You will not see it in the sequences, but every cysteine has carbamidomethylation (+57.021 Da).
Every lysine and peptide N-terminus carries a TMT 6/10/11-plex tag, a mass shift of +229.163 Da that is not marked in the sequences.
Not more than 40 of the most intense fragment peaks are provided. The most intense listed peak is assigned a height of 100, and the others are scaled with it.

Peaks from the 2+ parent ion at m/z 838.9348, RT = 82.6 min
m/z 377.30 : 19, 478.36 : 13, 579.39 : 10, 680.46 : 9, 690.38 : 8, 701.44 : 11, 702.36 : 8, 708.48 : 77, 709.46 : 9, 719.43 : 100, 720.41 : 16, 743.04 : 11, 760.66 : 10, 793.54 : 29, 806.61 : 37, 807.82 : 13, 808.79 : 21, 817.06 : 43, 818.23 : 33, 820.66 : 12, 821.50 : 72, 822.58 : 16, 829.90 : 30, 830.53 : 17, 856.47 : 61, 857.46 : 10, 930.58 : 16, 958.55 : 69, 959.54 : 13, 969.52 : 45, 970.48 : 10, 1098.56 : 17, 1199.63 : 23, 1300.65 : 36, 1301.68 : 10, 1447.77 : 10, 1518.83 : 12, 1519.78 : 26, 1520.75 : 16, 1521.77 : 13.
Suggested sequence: FTTEIHPSCVTR (very strong)
Modified residues: only the fixed ones
Precursor error: -0.3 ppm
Cleavages seen: 6 of 11
Protein match: Ephrin type-A receptor 2 (EPHA2, P29317)
Residues: 604-615
Taxon: Homo sapiens
Stretches of unproven order: P7-R12
Annotated peaks: 719.43 (y6); 856.47 (y7); 969.52 (y8); 1098.56 (y9); 1199.63 (y10); 1300.65 (y11); 377.30 (b1); 478.36 (b2); 579.39 (b3); 708.48 (b4); 821.50 (b5); 958.55 (b6); 690.38 (b4-H2O); 680.46 (a4); 793.54 (a5); 930.58 (a6); 701.44 (b10^2+ or y6-H2O); 829.90 (precursor-H2O^2+); 709.46 (b4 13C); 720.41 (y6 13C); 822.58 (b5 13C); 857.46 (y7 13C); 959.54 (b6 13C); 970.48 (y8 13C); 1301.68 (y11 13C)

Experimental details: Source species: Homo sapiens. Peptides were produced with trypsin as the protease. The peptide ions were fragmented by CID; the mass spectrometer was Orbitrap Fusion. Fragment tolerance: 0.5 m/z.